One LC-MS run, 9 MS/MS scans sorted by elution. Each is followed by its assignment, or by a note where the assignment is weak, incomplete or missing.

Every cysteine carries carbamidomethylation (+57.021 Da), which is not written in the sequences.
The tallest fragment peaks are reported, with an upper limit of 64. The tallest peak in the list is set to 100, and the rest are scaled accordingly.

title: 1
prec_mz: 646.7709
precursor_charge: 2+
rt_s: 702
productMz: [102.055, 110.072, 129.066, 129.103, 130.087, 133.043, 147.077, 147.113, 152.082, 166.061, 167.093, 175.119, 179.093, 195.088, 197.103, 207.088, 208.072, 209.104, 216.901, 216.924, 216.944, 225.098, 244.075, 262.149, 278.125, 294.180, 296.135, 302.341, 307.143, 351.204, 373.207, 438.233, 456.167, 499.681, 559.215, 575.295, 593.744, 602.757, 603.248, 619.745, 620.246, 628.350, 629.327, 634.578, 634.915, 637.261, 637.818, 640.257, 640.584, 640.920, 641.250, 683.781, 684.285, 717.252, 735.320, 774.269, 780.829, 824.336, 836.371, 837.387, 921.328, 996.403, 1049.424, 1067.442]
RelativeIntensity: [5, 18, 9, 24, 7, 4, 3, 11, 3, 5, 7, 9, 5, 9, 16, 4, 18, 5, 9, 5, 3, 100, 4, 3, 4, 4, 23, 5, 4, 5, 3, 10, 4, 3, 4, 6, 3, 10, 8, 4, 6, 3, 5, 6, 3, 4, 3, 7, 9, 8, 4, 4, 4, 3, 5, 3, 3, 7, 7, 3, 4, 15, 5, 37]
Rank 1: SHACTCHSGFK isolated at M+1
P(correct): 99%
Ion assignments: b2 225.098; y9 1067.442; y1-H2O 129.103; b3 296.135; immonium H 110.072; a2 197.103; y8 996.403; y1 147.113; y10 2+ 602.757; y4 438.233; y1-NH3 130.087; y7 836.371; y5 575.295; y3 351.204; y9-H2O 1049.424; y6 735.320; int HA 209.104; b4 456.167; b3-H2O 278.125; b2-H2O 207.088; p-H2O 2+ 637.261; y2 294.180; immonium C(cam) 133.043; y10-H2O 2+ 593.744; b9 2+ 499.681; b6 717.252

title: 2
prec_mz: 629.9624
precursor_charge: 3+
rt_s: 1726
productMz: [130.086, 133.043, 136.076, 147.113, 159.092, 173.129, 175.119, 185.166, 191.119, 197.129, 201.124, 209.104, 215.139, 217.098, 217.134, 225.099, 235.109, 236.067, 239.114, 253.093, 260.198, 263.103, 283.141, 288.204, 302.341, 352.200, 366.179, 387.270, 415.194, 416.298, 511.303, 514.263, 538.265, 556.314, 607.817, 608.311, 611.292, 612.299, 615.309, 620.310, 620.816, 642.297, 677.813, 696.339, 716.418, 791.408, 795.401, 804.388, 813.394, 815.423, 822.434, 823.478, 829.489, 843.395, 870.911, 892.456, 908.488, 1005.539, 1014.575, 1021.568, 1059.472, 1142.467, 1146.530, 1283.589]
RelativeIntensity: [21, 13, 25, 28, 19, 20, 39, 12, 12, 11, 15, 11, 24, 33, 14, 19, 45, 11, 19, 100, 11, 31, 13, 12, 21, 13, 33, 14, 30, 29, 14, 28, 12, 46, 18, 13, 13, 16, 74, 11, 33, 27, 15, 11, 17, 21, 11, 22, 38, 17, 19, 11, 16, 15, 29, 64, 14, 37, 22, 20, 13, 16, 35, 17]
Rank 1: FDGTIAHSEDSITVNGN(-17.03)K
P(correct): 45%
Could also be: FDGTIAHSEDSITVN(-17.03)GNK (30%)
The peaks do not settle the modification site.
Ion assignments (top candidate): y6 615.309; a2 235.109; y16 2+ 813.394; y11 1146.530; b2 263.103; y4 415.194; y17 2+ 870.911; y5 514.263; y1 147.113; y12 2+ 642.297; y16-H2O 2+ 804.388; y1-NH3 130.086; y8 815.423; y12 1283.589; b11-H2O 1142.467; y13 2+ 677.813; y3-H2O 283.141

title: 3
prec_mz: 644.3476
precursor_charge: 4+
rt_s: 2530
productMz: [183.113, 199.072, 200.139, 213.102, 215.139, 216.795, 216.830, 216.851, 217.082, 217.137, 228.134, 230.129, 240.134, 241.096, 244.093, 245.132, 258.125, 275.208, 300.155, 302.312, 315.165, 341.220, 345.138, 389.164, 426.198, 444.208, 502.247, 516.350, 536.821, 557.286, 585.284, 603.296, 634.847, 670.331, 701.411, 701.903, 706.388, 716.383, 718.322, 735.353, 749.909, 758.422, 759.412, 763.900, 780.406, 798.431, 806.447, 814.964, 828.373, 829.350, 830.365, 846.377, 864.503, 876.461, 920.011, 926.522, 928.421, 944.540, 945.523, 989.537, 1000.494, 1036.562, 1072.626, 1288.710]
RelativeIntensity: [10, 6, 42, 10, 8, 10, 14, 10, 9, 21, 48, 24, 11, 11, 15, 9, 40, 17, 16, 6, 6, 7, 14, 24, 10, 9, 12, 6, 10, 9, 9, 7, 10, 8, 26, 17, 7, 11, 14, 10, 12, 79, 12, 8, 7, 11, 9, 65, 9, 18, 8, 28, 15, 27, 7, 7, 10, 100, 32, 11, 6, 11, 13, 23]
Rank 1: WAMLTDQVINISEKPTTEQLKK isolated at M+1
P(correct): 99%
Ion assignments: y8 944.540; y13 2+ 758.422; y14 2+ 814.964; int QV 228.134; int QV-CO 200.139; b2 258.125; b7 846.377; b3 389.164; a2 230.129; y11 1288.710; int ML-CO 217.137; b7-NH3 829.350; y2 275.208; int PTT 300.155; int DQ 244.093; y15 2+ 864.503; b6 718.322; int TDQ 345.138; y9 1072.626; y13-NH3 2+ 749.909; b4 502.247; y18 2+ 1036.562; y9 2+ 536.821; b8-NH3 928.421; int TD 217.082; int TDQV 444.208; b5-H2O 585.284; y14-NH3 2+ 806.447; b7-H2O 828.373; int ML 245.132; int LT 215.139; y8-H2O 926.522; b5 603.296; int QVI 341.220; y16-NH3 2+ 920.011; int NIS 315.165; y4 516.350; int TD-H2O 199.072

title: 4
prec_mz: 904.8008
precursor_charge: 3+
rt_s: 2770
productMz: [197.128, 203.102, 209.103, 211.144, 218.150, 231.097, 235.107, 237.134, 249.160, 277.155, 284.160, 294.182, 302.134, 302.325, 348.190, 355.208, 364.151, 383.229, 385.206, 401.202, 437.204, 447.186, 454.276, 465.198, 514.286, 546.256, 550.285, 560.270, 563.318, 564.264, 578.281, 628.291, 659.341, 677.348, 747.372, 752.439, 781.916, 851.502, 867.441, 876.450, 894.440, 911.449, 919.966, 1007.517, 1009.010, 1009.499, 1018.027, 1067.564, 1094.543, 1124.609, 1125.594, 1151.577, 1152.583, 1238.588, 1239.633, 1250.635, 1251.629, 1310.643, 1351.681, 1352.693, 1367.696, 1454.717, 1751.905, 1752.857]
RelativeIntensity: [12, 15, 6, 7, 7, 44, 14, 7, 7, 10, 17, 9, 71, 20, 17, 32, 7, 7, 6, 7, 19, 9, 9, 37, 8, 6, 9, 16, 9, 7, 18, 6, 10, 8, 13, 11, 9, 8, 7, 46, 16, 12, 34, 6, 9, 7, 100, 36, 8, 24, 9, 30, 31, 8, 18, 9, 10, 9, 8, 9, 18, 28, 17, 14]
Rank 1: TEAYIVPVSPSLSGADGSEVNALVHAK isolated at M+1
P(correct): 90%
Ion assignments: y21 2+ 1018.027; b3 302.134; y18 2+ 876.450; b2 231.097; b4 465.198; y19 2+ 919.966; y3 355.208; y15 1454.717; y11 1124.609; a4 437.204; y14 1367.696; b5 578.281; y12 1239.633; int PVS 284.160; int AYI 348.190; y18 1751.905; b5-H2O 560.270; a2 203.102; int AY 235.107; int VP 197.128; y19-NH3 2+ 911.449; y7 752.439; int YI 277.155; b6-H2O 659.341; y4 454.276; y21-H2O 2+ 1009.010; a5 550.285; b4-H2O 447.186; y8 851.502; b6 677.348; int VH 237.134; int YI-CO 249.160; int VPVS 383.229; int EAY 364.151; y18-H2O 2+ 867.441; y2 218.150; int SPSL 385.206; int HA 209.103

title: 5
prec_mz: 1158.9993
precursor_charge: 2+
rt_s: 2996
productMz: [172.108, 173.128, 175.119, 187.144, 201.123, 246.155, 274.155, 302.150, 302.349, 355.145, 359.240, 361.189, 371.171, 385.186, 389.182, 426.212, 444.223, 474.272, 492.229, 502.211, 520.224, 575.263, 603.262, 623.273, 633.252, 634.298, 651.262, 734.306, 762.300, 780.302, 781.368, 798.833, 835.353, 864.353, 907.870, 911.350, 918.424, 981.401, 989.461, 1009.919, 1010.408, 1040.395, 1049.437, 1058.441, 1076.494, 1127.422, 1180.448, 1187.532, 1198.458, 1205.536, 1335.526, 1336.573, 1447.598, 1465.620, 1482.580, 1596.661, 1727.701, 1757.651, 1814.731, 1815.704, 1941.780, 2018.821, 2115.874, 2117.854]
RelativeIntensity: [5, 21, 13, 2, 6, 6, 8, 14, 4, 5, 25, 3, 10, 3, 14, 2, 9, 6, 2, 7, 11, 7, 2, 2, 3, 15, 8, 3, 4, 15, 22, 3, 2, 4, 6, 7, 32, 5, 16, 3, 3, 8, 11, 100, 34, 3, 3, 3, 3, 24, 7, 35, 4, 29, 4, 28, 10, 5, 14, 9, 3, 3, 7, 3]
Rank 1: TVPGFSMMEMESAHFCDLAR isolated at M+1
P(correct): 99%
Ion assignments: y18 2+ 1058.441; y11 1336.573; y9 1076.494; y7 918.424; y12 1465.620; y13 1596.661; y3 359.240; y10 1205.536; y6 781.368; a2 173.128; y8 989.461; y5 634.298; int PGF 302.150; y15 1814.731; int PGFS 389.182; y1 175.119; int PGFSM 520.224; y18-H2O 2+ 1049.437; y14 1727.701; int PGFSMM 651.262; y18 2115.874; b2 201.123; y15 2+ 907.870; y2 246.155; y16 2+ 981.401; y12-H2O 1447.598; y14 2+ 864.353; y13 2+ 798.833; y17 2018.821; y10-H2O 1187.532; y17 2+ 1009.919

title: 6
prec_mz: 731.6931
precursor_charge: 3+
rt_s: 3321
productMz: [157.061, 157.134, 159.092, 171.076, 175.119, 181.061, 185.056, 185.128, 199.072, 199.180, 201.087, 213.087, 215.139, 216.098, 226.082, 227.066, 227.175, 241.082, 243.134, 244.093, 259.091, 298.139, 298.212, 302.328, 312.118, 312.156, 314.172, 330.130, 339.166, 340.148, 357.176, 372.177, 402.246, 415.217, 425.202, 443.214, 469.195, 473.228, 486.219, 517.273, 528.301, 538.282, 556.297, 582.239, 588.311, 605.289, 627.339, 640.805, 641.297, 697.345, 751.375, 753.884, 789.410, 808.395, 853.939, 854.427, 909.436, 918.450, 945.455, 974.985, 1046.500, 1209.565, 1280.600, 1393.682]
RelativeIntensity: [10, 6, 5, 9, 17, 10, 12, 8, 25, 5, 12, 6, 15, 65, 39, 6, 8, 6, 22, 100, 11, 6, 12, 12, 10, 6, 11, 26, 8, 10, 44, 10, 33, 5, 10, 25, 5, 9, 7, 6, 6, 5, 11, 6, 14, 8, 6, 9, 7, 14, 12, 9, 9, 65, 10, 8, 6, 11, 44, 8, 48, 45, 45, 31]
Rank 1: NELEEAILAYTHGYADNLR isolated at M+1
P(correct): 99%
Ion assignments: b2 244.093; y7 808.395; a2 216.098; y9 1046.500; y11 1280.600; y10 1209.565; y8 945.455; b3 357.176; b2-H2O 226.082; y3 402.246; y12 1393.682; int EEA 330.130; int LEEA 443.214; int EL 243.134; y1 175.119; int EL-CO 215.139; y5 588.311; y12 2+ 697.345; y6 751.375; int EA 201.087; int AIL 298.212; int EAI 314.172; int EE 259.091; y16 2+ 918.450; int ELE 372.177; b3-NH3 340.148; int EEA-H2O 312.118; y8 2+ 473.228; y13 2+ 753.884; y11 2+ 640.805; y14 2+ 789.410; int AI 185.128; b3-H2O 339.166; int IL 227.175; y17 2+ 974.985; y10 2+ 605.289; b4 486.219; b2-NH3 227.066; y16-H2O 2+ 909.436; int AI-CO 157.134; y4 517.273; int EE-H2O 241.082; b4-NH3 469.195; int IL-CO 199.180

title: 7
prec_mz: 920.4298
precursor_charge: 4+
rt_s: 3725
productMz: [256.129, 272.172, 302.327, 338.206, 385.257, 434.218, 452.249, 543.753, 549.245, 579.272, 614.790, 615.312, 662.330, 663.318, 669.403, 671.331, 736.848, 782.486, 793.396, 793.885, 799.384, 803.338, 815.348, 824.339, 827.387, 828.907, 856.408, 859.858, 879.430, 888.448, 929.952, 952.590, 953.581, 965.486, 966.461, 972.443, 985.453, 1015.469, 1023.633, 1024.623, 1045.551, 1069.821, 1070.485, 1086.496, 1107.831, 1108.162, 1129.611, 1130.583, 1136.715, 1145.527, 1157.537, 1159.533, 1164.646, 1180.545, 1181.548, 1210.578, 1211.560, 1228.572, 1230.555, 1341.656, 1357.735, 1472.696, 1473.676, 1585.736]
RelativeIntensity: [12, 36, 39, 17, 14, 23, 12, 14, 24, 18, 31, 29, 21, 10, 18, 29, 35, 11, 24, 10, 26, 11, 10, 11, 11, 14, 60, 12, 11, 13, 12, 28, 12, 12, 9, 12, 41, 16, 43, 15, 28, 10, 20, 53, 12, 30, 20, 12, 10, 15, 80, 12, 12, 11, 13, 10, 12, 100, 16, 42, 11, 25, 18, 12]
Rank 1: ELLNYECYLRDDYATTALMIAATEGHIDCVR isolated at M+2
P(correct): 98%
Ion assignments: y11 1228.572; y10 1157.537; y7 856.408; y9 1086.496; y12 1341.656; y8 985.453; y13 2+ 736.848; y11 2+ 614.790; y28 3+ isotope 1108.162; y12 2+ 671.331; b5-H2O 615.312; y6 799.384; y13 1472.696; y14 2+ 793.396; y4 549.245; y3 434.218; y5 662.330; y10 2+ 579.272; b3-H2O 338.206; y26 3+ 1015.469; y29 3+ 1145.527; y15 2+ 828.907; y9 2+ 543.753; b9-H2O isotope 1181.548; b4-H2O 452.249; y11-NH3 1211.560; y25 3+ 972.443; y18 2+ 965.486; y17 2+ 929.952; y28 3+ 1107.831; b19-H2O 2+ 1159.533; b9-H2O 1180.545; y16 2+ 879.430; y11-H2O 1210.578; y27 3+ 1069.821

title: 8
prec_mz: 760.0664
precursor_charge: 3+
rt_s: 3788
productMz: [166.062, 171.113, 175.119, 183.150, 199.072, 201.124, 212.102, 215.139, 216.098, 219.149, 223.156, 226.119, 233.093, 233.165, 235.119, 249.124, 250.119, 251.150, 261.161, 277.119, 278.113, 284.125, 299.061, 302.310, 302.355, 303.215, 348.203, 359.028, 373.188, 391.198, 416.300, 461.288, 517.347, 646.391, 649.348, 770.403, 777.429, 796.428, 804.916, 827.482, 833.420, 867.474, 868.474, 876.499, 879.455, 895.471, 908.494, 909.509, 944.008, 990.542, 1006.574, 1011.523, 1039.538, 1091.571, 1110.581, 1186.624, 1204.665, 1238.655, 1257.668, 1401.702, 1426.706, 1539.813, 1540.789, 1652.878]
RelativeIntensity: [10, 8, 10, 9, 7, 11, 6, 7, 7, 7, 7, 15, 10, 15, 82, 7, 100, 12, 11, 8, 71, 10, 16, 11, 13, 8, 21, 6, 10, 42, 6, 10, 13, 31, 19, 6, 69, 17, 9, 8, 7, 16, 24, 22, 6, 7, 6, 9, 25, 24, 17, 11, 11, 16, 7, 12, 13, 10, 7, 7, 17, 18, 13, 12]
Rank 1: NYIPHILGMFTNVMETLRK isolated at M+1
P(correct): 99%
Ion assignments: a2 250.119; int PH 235.119; b2 278.113; y6 777.429; b3 391.198; y5 646.391; y16 2+ 944.008; y8 990.542; y7 876.499; int IPH 348.203; int PHILGM 649.348; y13 1539.813; y12 1426.706; y9 1091.571; y4 517.347; y14 1652.878; int HI 251.150; b10 1186.624; b9 1039.538; b3-H2O 373.188; int IPHI 461.288; y10 1238.655; y2 303.215; int LG 171.113; int HI-CO 223.156; int TN 216.098; int FT 249.124; b12 1401.702; int TL 215.139; y15 2+ 895.471; y13 2+ 770.403; b8 908.494; y3 416.300

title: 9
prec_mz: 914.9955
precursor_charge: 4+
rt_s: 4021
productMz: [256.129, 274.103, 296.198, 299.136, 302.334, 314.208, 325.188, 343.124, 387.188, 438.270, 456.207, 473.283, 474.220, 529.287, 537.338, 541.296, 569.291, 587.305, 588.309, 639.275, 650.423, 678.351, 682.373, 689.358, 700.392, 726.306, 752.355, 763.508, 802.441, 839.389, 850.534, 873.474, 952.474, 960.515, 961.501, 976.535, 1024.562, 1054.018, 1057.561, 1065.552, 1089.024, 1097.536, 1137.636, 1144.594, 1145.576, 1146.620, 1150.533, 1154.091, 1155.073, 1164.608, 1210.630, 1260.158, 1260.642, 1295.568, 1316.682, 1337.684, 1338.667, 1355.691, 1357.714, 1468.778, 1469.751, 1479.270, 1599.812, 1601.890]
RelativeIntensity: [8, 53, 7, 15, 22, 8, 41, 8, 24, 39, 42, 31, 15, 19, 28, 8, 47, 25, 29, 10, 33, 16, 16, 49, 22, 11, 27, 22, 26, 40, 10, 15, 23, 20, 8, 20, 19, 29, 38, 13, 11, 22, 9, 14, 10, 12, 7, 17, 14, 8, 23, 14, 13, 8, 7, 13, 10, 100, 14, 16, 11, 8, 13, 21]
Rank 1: SGELSIIPVQLVLLSPCLHMIPNSPSALTDINAR isolated at M+1
P(correct): 99%
Ion assignments: y13 1355.691; b3 274.103; y6 689.358; b6-H2O 569.291; b5-H2O 456.207; int PVQ 325.188; int IPVQ 438.270; y10 1057.561; int PVQLVL 650.423; y4 473.283; y5 588.309; y19 2+ 1054.018; int PVQLV 537.338; int PCLHMI 752.355; y7 802.441; b6 587.305; b4 387.188; y22 2+ 1210.630; y20 2+ 1097.536; b7 700.392; y9 960.515; y10 2+ 529.287; b10 1024.562; y21 2+ 1154.091; y13 2+ 678.351; b7-H2O 682.373; y14 1468.778; y8 873.474; b5 474.220; int PNS 299.136; y11 1144.594; y23 2+ 1260.158; y15 1599.812; y13-H2O 1337.684; y20-NH3 2+ 1089.024; y21-NH3 2+ 1145.576; int PCLHM 639.275; y13-NH3 1338.667; b11 1137.636; int PSA 256.129; int LSI 314.208; y24 2+ 1316.682; int LSI-H2O 296.198

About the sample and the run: Origin (species): Giardia duodenalis assemblage B. Sample conditions: strain: WBC6; material: trophozoites; genotype: wild type (untransfected); medium: modified TYI-S-33. enzyme=trypsin. The instrument in this experiment was Q Exactive HF; ions were fragmented by HCD.